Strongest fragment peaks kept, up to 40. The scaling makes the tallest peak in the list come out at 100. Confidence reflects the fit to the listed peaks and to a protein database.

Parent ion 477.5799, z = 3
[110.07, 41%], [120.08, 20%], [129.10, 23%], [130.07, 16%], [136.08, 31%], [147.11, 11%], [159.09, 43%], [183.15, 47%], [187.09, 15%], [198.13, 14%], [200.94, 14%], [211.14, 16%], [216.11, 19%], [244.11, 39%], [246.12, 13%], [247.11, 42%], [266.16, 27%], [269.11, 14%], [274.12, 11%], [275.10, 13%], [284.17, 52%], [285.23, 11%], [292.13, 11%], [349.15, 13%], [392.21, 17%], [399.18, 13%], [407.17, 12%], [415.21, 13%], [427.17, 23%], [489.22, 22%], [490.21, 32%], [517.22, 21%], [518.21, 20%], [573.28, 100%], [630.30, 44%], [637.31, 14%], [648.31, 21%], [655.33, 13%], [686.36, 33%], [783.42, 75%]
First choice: QYGWLPISAMHK, 99%
Formula: C67H99N17O16S; Mass error: +0.2 ppm; Share of listed intensity explained: 78%; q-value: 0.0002; Source protein: NADH dehydrogenase [ubiquinone] flavoprotein 2, mitochondrial (409793, A0A7M7R5R1); Position in protein: 82-93; Observed mass: 1429.718 Da; Stretches of unproven order: Q1-Y2, W4-L5, S8-A9
Assigned peaks:
[110.07, 41%] = immonium H, [120.08, 20%] = ?, [129.10, 23%] = y1-H2O, [130.07, 16%] = ?, [136.08, 31%] = immonium Y, [147.11, 11%] = y1, [159.09, 43%] = immonium W, [183.15, 47%] = int. LP-CO, [187.09, 15%] = ?, [198.13, 14%] = ?, [200.94, 14%] = ?, [211.14, 16%] = int. LP, [216.11, 19%] = int. GW-CO, [244.11, 39%] = int. GW, [246.12, 13%] = ?, [247.11, 42%] = ?, [266.16, 27%] = y2-H2O, [269.11, 14%] = int. MH, [274.12, 11%] = b2-H2O, [275.10, 13%] = b2-NH3, [284.17, 52%] = y2, [285.23, 11%] = ?, [292.13, 11%] = b2, [349.15, 13%] = b3, [392.21, 17%] = y7(2+), [399.18, 13%] = ?, [407.17, 12%] = int. YGW, [415.21, 13%] = y3, [427.17, 23%] = int. SAMH, [489.22, 22%] = ?, [490.21, 32%] = ?, [517.22, 21%] = b4-H2O, [518.21, 20%] = b4-NH3, [573.28, 100%] = y5, [630.30, 44%] = b5-H2O, [637.31, 14%] = int. PISAMH, [648.31, 21%] = b5, [655.33, 13%] = ?, [686.36, 33%] = y6, [783.42, 75%] = y7

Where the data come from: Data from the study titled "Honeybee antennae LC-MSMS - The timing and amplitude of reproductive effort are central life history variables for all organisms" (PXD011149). This sample is of Apis mellifera origin. Proteolytic enzyme: trypsin. Instrument used: Q Exactive.